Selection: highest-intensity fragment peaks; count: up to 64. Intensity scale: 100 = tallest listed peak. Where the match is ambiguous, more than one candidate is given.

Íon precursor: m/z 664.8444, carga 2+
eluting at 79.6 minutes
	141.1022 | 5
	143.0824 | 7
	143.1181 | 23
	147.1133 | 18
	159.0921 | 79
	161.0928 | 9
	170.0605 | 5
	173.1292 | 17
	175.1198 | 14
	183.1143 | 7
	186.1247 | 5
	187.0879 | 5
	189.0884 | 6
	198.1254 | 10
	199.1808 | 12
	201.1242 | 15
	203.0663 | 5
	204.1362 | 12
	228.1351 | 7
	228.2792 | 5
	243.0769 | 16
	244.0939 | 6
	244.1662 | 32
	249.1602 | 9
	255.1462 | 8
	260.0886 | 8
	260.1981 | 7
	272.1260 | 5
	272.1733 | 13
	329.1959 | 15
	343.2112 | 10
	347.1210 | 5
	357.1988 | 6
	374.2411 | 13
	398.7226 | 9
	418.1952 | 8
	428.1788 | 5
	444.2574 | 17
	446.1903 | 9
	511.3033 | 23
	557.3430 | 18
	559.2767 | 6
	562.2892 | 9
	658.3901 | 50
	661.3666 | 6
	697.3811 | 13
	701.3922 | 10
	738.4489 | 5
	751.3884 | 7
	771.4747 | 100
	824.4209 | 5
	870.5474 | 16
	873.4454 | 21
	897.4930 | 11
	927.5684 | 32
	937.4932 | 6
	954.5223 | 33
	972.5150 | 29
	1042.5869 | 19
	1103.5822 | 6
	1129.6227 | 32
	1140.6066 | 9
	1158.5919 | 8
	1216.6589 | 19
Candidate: STWGSLWHGIK(+57.02)
Reliability: 45%
Other contenders: STWGSLWH(+57.02)GIK (15%)
Observed mass: 1327.674 Da
Fragment assignments, taking the likeliest candidate:
- 204.1362: y(1)
- 374.2411: y(3)
- 511.3033: y(4)
- 697.3811: y(5)
- 897.4930: y(7)
- 954.5223: y(8)
- 1140.6066: y(9)
- 189.0884: b(2)
- 186.1247: y(1)-H2O
- 937.4932: y(8)-NH3
- 562.2892: y(9)-NH3 2+
- 161.0928: a(2)
- 159.0921: imm(W)

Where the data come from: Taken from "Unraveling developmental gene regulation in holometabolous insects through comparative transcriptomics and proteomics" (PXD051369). Sample source (organism): Bombyx mori. Experimental condition: material: whole animal; time: pupa, day 3 post-pupation; stage: pupa. Protein cleavage by trypsin. Data were collected with HCD fragmentation on Orbitrap Exploris 480.